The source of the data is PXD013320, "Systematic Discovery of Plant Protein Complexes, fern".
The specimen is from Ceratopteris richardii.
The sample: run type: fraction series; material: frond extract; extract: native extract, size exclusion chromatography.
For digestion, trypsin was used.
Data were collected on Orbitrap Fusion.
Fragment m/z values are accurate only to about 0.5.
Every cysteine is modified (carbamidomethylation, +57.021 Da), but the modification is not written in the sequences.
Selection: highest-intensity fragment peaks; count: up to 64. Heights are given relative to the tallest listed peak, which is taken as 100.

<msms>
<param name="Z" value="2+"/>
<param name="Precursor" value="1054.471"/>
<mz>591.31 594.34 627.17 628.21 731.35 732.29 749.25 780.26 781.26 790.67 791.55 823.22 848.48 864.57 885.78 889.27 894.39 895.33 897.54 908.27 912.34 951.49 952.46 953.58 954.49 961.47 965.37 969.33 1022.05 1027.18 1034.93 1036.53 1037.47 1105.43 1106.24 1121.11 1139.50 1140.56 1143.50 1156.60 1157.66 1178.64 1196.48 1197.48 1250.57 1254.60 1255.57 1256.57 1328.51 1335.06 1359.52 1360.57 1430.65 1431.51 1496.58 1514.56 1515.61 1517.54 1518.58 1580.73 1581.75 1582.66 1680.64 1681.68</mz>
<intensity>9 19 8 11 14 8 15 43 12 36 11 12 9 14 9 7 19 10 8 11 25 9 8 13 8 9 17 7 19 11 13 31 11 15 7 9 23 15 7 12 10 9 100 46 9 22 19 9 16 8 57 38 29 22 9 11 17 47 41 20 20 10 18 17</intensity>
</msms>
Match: GEQLYSAYGSSGQWGQFDK
Assignment confidence: confident, 99%
Other candidates: nothing close
Chemical formula: C94H130N24O32
Calculated monoisotopic mass: 2106.9283 Da
Cleavages seen: 12 of 18
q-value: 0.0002
From protein: Plant heme peroxidase family profile domain-containing protein (KP509_09G055900, A0A8T2U0F1)
Order taken from the database: G1-E2, G15-K19
Peak labels: 591.31: b5; 594.34: y5; 731.35: b7-H2O; 749.25: b7; 780.26: y6; 781.26: y6 13C; 894.39: b8-H2O; 897.54: y16^2; 908.27: y7; 912.34: b8; 961.47: y17^2; 965.37: y8; 969.33: b9; 1139.50: y10; 1140.56: y10 13C; 1143.50: b11; 1196.48: y11; 1197.48: y11 13C; 1328.51: b13; 1359.52: y12; 1360.57: y12 13C; 1430.65: y13; 1431.51: y13 13C; 1496.58: b14-H2O; 1514.56: b14; 1517.54: y14; 1518.58: y14 13C; 1680.64: y15